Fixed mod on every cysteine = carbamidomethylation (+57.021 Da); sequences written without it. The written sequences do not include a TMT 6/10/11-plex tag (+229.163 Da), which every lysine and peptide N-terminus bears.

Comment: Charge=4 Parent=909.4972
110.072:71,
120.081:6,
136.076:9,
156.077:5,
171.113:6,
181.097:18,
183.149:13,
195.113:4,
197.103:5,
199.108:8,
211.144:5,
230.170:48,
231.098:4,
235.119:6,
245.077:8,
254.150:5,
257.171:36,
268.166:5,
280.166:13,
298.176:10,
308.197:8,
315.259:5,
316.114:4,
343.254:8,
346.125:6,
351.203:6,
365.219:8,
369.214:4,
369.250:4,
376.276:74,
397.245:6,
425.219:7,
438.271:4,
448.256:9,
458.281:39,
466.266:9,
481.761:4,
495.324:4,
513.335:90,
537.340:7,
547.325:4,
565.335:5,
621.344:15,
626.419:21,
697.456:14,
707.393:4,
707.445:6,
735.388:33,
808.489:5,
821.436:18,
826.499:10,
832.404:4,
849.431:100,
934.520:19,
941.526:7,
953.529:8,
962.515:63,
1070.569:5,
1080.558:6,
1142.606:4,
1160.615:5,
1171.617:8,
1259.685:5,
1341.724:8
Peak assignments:
y1 +K 376.276
y2 +H 513.335
y2++ 257.171
y3 +I 626.419
y4 +A 697.456
y5 +E 826.499
y6 +D 941.526
y7 +E 1070.569
y8 +T 1171.617
y10 +GL 1341.724
y16++ 953.529
b1 +L 343.254
b2 +D 458.281
b3 +Y 621.344
b4 +N 735.388
b5 +N 849.431
b6 +I 962.515
b8 +PT 1160.615
b9 +V 1259.685
y2-H2O 495.324
y5-H2O 808.489
b5-NH3 832.404
b8-H2O 1142.606
a1 315.259
a4 707.393
a5 821.436
a6 934.520
internal-IG 171.113
internal-PT-H2O 181.097
internal-IP-CO 183.149
internal-PP 195.113
internal-PT 199.108
internal-IP 211.144
internal-TE 231.098
internal-HP 235.119
internal-ED 245.077
internal-PIG 268.166
internal-PTV-H2O 280.166
internal-PTV 298.176
internal-PPI 308.197
internal-DEA 316.114
internal-TED 346.125
internal-PPIG 365.219
internal-PIGT 369.214
internal-PTVV 397.245
internal-PPIGT 466.266
internal-PPIGTV 565.335
imm. H 110.072
imm. F 120.081
imm. Y 136.076
tag ion 230.170
Candidate peptides:
* LDYNNIPTVVFSHPPIGTVGLTEDEAIHK: 99%
Modified residues: only the fixed ones | Theoretical neutral mass: 3633.9448 Da | Mass error: +4.1 ppm | Cleavages seen: 18 of 28 | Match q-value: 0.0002 | Protein match: Glutathione reductase, mitochondrial (GSR, P00390) | Protein's organism: Homo sapiens | Observed mass: 3633.960 Da

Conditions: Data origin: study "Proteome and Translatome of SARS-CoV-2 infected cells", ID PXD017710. Biological source: Homo sapiens. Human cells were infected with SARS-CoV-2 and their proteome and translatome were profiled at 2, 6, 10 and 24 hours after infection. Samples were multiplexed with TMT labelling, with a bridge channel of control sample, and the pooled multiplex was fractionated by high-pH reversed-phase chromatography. Experimental condition: run type: fraction series; material: cells; fraction: 5. The protein sample was treated with trypsin for digestion. Instrument: Q Exactive HF (fragmentation by HCD).